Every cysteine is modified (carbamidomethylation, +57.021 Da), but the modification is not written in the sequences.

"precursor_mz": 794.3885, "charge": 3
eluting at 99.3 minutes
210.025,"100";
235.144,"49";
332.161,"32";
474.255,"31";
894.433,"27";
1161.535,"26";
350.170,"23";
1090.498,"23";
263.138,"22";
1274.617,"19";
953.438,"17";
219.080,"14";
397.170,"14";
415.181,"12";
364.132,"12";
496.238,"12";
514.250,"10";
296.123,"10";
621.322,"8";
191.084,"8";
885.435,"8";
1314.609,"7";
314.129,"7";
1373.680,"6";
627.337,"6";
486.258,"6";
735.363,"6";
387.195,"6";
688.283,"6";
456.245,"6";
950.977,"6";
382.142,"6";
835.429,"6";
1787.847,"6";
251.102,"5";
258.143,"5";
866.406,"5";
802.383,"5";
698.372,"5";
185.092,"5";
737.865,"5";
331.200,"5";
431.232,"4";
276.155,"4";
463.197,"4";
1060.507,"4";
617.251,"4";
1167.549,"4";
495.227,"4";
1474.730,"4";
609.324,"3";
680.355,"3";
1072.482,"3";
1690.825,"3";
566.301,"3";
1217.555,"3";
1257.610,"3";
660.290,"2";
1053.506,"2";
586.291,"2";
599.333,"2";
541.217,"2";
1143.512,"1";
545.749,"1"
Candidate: VYSMLPSETVIAHSMNFPTEK
Match confidence: 0.99
PTMs: none; Molecular formula: C106H165N25O33S2; Theoretical neutral mass: 2380.1443 Da; Mass error: -0.3 ppm; Matched intensity: 66%; Cleavages seen: 17 of 20; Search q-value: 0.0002; Measured neutral mass: 2380.144 Da; Peptide ends: one end was not made by the enzyme; Stretches of unproven order: V1-Y2, P18-T19, E20-K21
Annotated peaks:
a2	235.144
b3-H2O	332.161
y4	474.255
y16²⁺	894.433
y10	1161.535
b3	350.170
y9	1090.498
b2	263.138
y11	1274.617
y8	953.438
internal SM	219.080
internal PSET	415.181
internal YSM-H2O	364.132
internal PSETV	514.250
y5	621.322
internal SM-CO	191.084
y16-H2O²⁺	885.435
y12	1373.680
internal PSETVI	627.337
y6	735.363
y4-H2O	456.245
y17²⁺	950.977
internal YSM	382.142
y16	1787.847
internal YS	251.102
y2-H2O	258.143
y7	866.406
y14²⁺	802.383
internal PS	185.092
y13²⁺	737.865
y2	276.155
b4-H2O	463.197
internal YSML	495.227
y13	1474.730
y9-H2O	1072.482
y15	1690.825
b19²⁺	1053.506
y10-H2O	1143.512
y9²⁺	545.749

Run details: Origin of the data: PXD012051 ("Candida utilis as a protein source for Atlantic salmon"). Source organism: Salmo salar. Recorded for this sample: material: blood plasma. The digestion used trypsin. Measured on Q Exactive.